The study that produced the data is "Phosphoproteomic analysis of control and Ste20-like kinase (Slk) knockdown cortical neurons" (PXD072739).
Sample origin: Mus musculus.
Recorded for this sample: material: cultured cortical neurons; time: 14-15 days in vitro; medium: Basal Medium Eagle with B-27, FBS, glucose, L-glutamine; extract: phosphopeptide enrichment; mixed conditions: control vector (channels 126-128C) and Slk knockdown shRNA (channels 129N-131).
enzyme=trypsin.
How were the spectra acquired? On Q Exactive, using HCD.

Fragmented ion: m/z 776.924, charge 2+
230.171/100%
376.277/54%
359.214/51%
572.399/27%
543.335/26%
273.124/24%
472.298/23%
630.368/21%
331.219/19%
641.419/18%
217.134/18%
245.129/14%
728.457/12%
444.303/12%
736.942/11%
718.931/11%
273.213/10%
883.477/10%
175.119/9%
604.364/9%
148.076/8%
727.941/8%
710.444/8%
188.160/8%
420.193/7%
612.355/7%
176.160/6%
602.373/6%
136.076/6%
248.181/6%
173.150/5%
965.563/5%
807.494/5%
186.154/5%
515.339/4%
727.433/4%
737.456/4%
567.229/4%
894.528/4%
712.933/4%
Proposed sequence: [TMT6plex]-EIASPSS[Phospho]PVK[TMT6plex]
Chance of being right: 0.95
Other possibilities: nothing close
PTMs: a TMT 6/10/11-plex tag on the N-terminus, phosphorylation on S7 and a TMT 6/10/11-plex tag on K10; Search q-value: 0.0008; Protein match: Ankyrin-2 (Ank2, Q8C8R3); Measured neutral mass: 1551.833 Da
Explained peaks:
mz,ion
230.17,tag ion
331.22,a1
359.21,b1
376.28,y1
444.30,a2
472.30,b2
515.34,a3
543.34,b3
572.40,y3
602.37,a4
612.36,b4-H2O
630.37,b4
641.42,y4-H3PO4
727.94,parent-H3PO4^2
728.46,y5-H3PO4
883.48,b7-H3PO4